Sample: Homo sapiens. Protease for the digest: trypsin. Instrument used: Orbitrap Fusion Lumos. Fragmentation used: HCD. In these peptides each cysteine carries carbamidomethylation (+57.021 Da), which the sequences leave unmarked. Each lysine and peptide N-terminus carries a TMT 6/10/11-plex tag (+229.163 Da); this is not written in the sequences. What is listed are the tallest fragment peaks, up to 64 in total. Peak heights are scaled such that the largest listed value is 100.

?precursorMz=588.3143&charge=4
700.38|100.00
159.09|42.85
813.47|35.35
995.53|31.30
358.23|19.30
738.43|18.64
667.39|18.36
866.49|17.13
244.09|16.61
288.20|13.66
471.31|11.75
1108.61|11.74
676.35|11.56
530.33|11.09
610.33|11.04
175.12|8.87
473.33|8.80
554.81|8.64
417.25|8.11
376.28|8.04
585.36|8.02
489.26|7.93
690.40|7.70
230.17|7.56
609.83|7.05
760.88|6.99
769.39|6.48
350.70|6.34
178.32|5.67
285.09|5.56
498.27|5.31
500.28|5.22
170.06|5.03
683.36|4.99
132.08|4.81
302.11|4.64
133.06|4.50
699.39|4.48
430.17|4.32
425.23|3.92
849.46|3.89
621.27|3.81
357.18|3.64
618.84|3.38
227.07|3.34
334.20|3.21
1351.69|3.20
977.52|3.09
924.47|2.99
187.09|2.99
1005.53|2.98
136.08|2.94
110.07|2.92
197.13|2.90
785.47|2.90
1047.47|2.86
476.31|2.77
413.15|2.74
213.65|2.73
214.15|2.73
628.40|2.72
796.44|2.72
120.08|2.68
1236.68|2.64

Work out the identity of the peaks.
imm. H = 110.07 | imm. W = 159.09 | y1 = 175.12 | tag ion = 230.17 | internal-DQ = 244.09 | y2 = 288.20 | internal-WD = 302.11 | y5++ = 334.20 | internal-DQI = 357.18 | b1 = 358.23 | y3 = 417.25 | y7-NH3++ = 425.23 | internal-WDQ = 430.17 | b2 = 471.31 | y8-H2O++ = 489.26 | y8++ = 498.27 | y4 = 530.33 | y9++ = 554.81 | b3 = 585.36 | y10-H2O++ = 609.83 | y10-NH3++ = 610.33 | y10++ = 618.84 | y5 = 667.39 | y11++ = 676.35 | b4-NH3 = 683.36 | b4 = 700.38 | y6 = 738.43 | y12-NH3++ = 760.88 | y12++ = 769.39 | a5 = 785.47 | b5-NH3 = 796.44 | b5 = 813.47 | y7-NH3 = 849.46 | y7 = 866.49 | y8-H2O = 977.52 | y8 = 995.53 | y9 = 1108.61 | y10 = 1236.68 | y11 = 1351.69

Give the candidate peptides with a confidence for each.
{"QLNDLWDQIEQAHLELR": "99%"}

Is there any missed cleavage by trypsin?
No missed sites.

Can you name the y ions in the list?
y1, y2, y3, y4, y5, y6, y7, y8, y9, y10, y11 and y12.